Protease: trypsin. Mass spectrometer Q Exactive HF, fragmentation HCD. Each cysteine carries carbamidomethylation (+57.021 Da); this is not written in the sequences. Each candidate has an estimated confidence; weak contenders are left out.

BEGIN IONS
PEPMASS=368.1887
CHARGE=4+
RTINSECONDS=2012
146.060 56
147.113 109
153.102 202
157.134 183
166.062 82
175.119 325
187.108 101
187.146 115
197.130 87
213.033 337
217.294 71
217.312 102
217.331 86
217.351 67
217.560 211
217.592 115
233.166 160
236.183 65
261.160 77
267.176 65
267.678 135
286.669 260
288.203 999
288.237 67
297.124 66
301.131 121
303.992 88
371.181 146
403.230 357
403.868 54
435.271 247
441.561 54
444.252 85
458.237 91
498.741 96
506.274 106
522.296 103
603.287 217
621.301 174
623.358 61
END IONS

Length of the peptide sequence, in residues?
Residue count: 12.

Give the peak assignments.
175.119 [y1]; 288.203 [y2]; 403.230 [y3]; 403.868 [y10^3+]; 441.561 [y11^3+]; 261.160 [b2]; 498.741 [b8^2+]; 233.166 [a2]

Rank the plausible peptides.
  FIHM[+15.9949]SHLNADIR, confident

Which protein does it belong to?
NADH dehydrogenase [ubiquinone] 1 alpha subcomplex subunit 9, mitochondrial (ndufa9a, A8E515), residues 166 to 177.

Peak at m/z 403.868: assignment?
At m/z 403.868 the ion is y10^3+, which denotes the last 10 residues (HMSHLNADIR), charge 3+.